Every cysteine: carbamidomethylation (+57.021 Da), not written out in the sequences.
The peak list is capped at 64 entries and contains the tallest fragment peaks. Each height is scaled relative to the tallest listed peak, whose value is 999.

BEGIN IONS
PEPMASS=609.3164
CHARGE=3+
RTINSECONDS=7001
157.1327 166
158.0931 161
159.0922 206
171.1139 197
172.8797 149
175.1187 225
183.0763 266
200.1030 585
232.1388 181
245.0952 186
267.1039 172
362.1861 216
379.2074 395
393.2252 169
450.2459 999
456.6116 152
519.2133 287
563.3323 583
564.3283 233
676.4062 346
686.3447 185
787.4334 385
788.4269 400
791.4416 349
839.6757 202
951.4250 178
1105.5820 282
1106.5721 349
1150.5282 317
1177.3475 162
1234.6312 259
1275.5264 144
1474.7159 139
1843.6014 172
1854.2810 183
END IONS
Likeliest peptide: AQAALHEGWADLIAFGR
Conf.: 99%
Other possibilities: none
Precursor mass error: +0.1 ppm; Bond coverage: 11 of 16; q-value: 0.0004; From protein: N-ethylmaleimide reductase, FMN-linked (nemA, Q1LCA4); Protein positions: 312-328; Protein's organism: Cupriavidus metallidurans
Peak labels: 158.0931 y1-17, 159.0922 immonium W, 175.1187 y1, 183.0763 b2-17, 200.1030 b2, 232.1388 y2, 362.1861 y3-17, 379.2074 y3, 393.2252 internal AALH, 450.2459 y4, 563.3323 y5, 676.4062 y6, 686.3447 y12^2, 791.4416 y7, 1105.5820 y10, 1150.5282 b11, 1234.6312 y11

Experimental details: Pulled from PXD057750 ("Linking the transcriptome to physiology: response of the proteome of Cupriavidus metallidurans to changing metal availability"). Taxon: Cupriavidus metallidurans CH34. Recorded for this sample: medium: Tris-buffered mineral salt medium with sodium gluconate. For digestion, trypsin was used. Spectra were acquired by HCD fragmentation; the instrument was Orbitrap Exploris 480.